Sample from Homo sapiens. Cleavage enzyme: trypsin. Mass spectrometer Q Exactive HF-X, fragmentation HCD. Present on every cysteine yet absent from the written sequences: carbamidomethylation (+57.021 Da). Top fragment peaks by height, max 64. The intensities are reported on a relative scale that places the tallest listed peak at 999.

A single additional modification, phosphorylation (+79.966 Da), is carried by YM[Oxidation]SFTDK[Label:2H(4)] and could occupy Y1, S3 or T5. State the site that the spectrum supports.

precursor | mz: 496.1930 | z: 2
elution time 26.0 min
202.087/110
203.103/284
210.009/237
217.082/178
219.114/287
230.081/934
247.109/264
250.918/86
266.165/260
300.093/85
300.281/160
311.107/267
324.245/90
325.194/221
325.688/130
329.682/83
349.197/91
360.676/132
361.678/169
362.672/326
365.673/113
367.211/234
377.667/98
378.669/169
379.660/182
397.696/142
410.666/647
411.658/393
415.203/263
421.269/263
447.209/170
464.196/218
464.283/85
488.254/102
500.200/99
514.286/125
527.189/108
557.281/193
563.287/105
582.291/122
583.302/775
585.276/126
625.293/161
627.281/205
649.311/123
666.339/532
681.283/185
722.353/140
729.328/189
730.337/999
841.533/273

With the modification at S3, the peptide reads YM[Oxidation]S[Phospho]FTDK[Label:2H(4)]. Localization to S3 is in line with b2 at 311.107 and y5 at 681.283; localization to Y1 is not. There is a fit between y3 at 367.211 and y4 at 514.286 and S3, and none between y3 at 367.211 and y4 at 514.286 and T5.

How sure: confident
Peaks accounted for: 247.109 b2-CH4SO, 266.165 y2, 311.107 b2, 349.197 y3-H2O, 365.673 y6-H3PO4++, 367.211 y3, 447.209 precursor-H3PO4++, 464.196 precursor-CH4SO++, 514.286 y4, 527.189 b4-H3PO4, 583.302 y5-H3PO4, 681.283 y5, 730.337 y6-H3PO4